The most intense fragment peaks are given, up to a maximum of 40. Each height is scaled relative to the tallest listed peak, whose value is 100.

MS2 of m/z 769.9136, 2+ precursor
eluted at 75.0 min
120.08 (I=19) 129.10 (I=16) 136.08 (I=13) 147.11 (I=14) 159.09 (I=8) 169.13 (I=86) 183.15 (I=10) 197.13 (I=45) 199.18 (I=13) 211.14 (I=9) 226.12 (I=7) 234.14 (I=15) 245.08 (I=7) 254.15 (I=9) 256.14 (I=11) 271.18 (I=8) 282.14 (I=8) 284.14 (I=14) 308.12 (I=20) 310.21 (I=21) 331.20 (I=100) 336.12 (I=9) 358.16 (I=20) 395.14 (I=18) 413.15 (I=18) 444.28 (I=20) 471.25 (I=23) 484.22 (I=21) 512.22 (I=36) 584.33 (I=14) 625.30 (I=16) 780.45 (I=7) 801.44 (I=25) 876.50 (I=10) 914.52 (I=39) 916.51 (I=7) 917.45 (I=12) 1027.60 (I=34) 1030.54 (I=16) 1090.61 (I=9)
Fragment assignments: 147.11 (y1+); 234.14 (y2+); 331.20 (y3+); 444.28 (y4+); 801.44 (y7+); 914.52 (y8+); 1027.60 (y9+); 413.15 (b4+); 512.22 (b5+); 625.30 (b6+); 129.10 (y1-H2O+); 395.14 (b4-H2O+); 484.22 (a5+); 169.13 (int(PV-CO)); 183.15 (int(LP-CO)); 197.13 (int(PV)); 211.14 (int(LP)); 245.08 (int(DE)); 310.21 (int(PVI)); 358.16 (int(IDE)); 471.25 (int(IIDE))
Likeliest peptide: C[Pyro-carbamidomethyl]ATPVIIDEILPSK (70%)

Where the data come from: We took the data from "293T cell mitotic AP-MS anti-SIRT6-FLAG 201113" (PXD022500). The origin of the sample is Homo sapiens. Sample conditions: strain: HEK293T; material: cells; treatment: paclitaxel (mitotic arrest); time: mitosis; medium: DMEM with 10% fetal bovine serum; extract: anti-FLAG immunoprecipitation, in-gel digest. The proteins underwent trypsin digestion. Note that the data were acquired on Q Exactive HF with HCD fragmentation.